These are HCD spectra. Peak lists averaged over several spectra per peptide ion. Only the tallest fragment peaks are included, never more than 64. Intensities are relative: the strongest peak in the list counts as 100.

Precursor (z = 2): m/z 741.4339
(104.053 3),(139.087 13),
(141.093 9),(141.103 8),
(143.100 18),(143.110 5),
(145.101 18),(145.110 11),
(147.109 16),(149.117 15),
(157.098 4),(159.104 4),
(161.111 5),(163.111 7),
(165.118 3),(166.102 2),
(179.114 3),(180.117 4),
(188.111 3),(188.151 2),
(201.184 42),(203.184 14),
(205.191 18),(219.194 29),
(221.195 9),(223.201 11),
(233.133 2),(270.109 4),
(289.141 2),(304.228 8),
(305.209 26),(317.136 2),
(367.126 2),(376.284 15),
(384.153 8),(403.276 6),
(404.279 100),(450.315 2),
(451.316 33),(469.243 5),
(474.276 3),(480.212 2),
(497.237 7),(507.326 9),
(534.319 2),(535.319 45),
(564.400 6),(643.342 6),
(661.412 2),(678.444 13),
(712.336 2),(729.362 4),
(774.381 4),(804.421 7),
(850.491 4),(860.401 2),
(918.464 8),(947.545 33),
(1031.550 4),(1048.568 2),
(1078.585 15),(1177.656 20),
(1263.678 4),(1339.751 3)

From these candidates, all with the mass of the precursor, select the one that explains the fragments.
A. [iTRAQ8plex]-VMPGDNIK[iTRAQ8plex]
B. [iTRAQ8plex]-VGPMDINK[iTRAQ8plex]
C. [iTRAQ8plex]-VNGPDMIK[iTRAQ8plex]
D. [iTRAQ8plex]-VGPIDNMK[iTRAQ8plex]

A

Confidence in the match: almost certain
Peaks accounted for: 104.053 (imm M) | 270.109 (internal PGD) | 305.209 (tag ion) | 376.284 (a1) | 384.153 (internal PGDN) | 404.279 (b1) | 451.316 (y1) | 474.276 (y6(2+)) | 497.237 (internal PGDNI) | 507.326 (a2) | 535.319 (b2) | 564.400 (y2) | 661.412 (y3-17) | 678.444 (y3) | 804.421 (b5) | 850.491 (y5) | 918.464 (b6) | 947.545 (y6) | 1031.550 (b7) | 1078.585 (y7)